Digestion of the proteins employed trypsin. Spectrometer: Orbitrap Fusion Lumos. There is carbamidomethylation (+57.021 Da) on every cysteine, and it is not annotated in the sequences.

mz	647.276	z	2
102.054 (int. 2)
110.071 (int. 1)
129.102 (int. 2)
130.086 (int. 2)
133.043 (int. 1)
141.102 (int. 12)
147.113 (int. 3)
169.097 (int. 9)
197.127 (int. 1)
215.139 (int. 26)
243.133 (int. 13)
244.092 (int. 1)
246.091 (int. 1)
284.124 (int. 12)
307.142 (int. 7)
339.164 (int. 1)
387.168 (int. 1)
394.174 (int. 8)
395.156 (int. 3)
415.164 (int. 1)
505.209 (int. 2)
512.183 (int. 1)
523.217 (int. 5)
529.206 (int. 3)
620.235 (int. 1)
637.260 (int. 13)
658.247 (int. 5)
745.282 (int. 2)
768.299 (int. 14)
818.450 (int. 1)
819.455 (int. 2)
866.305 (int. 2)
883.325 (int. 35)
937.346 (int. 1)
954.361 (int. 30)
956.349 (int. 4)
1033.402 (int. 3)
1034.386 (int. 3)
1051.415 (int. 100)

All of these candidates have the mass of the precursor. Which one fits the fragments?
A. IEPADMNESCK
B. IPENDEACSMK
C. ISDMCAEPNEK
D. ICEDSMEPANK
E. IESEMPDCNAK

The peptide is IEPADMNESCK (A).

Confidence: 99%
Assigned peaks:
y9	1051.42
y7	883.33
y8	954.36
a2	215.14
y6	768.30
b2	243.13
y5	637.26
int. PAD	284.12
int. PA-CO	141.10
int. PA	169.10
y3	394.17
y2	307.14
y4	523.22
int. PADMNE	658.25
y9-H2O	1033.40
y1	147.11
int. PADMN	529.21
y9-NH3	1034.39
y1-H2O	129.10
y7-NH3	866.31
imm. E	102.05
y1-NH3	130.09
y4-H2O	505.21
int. NE	244.09
int. PADM	415.16
imm. C(cam)	133.04
int. MN	246.09
y5-NH3	620.24